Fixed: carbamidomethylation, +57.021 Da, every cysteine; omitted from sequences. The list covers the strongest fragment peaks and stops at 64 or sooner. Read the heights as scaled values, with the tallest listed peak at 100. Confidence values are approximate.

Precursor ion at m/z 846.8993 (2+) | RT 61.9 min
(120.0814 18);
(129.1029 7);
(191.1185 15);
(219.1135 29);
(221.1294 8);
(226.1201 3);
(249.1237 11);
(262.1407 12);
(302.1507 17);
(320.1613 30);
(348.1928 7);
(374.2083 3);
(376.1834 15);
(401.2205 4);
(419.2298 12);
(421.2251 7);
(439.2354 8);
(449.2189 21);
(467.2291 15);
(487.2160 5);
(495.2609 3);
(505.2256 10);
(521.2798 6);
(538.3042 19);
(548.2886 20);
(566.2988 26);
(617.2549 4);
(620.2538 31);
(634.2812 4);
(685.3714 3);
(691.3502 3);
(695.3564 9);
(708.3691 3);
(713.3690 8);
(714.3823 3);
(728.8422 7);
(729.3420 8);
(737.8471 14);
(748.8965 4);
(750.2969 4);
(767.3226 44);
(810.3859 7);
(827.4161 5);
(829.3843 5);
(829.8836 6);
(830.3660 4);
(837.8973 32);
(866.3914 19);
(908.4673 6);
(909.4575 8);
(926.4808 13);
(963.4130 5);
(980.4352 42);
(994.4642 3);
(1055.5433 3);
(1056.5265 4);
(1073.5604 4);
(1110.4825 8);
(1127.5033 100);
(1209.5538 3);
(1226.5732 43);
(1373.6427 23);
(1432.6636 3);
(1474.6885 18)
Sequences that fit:
1. FATFVFNVFDENKD, probability 99%
Mods: none
Calculated monoisotopic mass: 1691.7831 Da
Error: +0.5 ppm
From protein: Neuronal calcium sensor 1 (NCS1, P62166)
Location: 64-77
Taxon: Homo sapiens
Neutral mass: 1691.784 Da
Residues the ladder does not order: F1-A2, K13-D14
Labelled peaks: immonium F (120.0814) | a2+ (191.1185) | b2+ (219.1135) | int. TF-CO (221.1294) | int. TF (249.1237) | y2+ (262.1407) | b3-H2O+ (302.1507) | b3+ (320.1613) | int. TFV (348.1928) | y3+ (376.1834) | int. ATFV (419.2298) | a4+ (439.2354) | b4-H2O+ (449.2189) | b4+ (467.2291) | y4-H2O+ (487.2160) | int. TFVF (495.2609) | y4+ (505.2256) | a5+ (538.3042) | b5-H2O+ (548.2886) | b5+ (566.2988) | y5+ (620.2538) | a6+ (685.3714) | b6-H2O+ (695.3564) | b6+ (713.3690) | y12-H2O++ (728.8422) | y12-NH3++ (729.3420) | y12++ (737.8471) | y6-NH3+ (750.2969) | y6+ (767.3226) | b7-NH3+ (810.3859) | b7+ (827.4161) | precursor-H2O++ (837.8973) | y7+ (866.3914) | b8-H2O+ (908.4673) | b8-NH3+ (909.4575) | b8+ (926.4808) | y8-NH3+ (963.4130) | y8+ (980.4352) | b9-H2O+ (1055.5433) | b9-NH3+ (1056.5265) | y9-NH3+ (1110.4825) | y9+ (1127.5033) | y10-NH3+ (1209.5538) | y10+ (1226.5732) | y11+ (1373.6427) | y12+ (1474.6885)

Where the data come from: Sampled organism(s): Homo sapiens. How were the ions fragmented? By HCD.